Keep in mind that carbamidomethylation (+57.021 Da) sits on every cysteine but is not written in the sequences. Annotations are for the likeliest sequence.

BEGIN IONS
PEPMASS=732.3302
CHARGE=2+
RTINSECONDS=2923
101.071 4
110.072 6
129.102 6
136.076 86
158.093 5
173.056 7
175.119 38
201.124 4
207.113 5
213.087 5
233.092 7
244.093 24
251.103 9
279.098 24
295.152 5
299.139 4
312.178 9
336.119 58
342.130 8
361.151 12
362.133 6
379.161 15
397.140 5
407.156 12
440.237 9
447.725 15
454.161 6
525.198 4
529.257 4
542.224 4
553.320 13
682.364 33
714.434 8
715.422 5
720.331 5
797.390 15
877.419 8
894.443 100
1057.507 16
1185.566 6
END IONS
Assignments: 175.119 is y1 +R, 312.178 is y2 +H, 440.237 is y3 +Q, 553.320 is y4 +I, 682.364 is y5 +E, 797.390 is y6 +D, 894.443 is y7 +P, 447.725 is y7++, 1057.507 is y8 +Y, 529.257 is y8++, 1185.566 is y10 +GA, 279.098 is b2 +YD, 336.119 is b3 +G, 407.156 is b4 +A, 158.093 is y1-NH3, 295.152 is y2-NH3, 877.419 is y7-NH3, 251.103 is a2, 379.161 is a4, 173.056 is DG internal, 213.087 is PD internal, 244.093 is DGA internal, 342.130 is PDE internal, 720.331 is PDEIQH internal, 101.071 is immonium Q, 110.072 is immonium H, 136.076 is immonium Y
Top hit: YDGAYPDEIQHR
ID confidence: 0.99
Modifications: none; Molecular formula: C64H90N18O22; Precursor mass error: -1.3 ppm; Measured neutral mass: 1462.646 Da

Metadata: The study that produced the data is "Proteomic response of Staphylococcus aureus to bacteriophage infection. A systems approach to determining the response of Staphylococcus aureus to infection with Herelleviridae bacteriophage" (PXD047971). Organism: Staphylococcus aureus. Recorded for this sample: strain: SA191REV (sequence type 239); material: cells; medium: LB. Peptides were generated by digestion with trypsin. The data come from Q Exactive HF.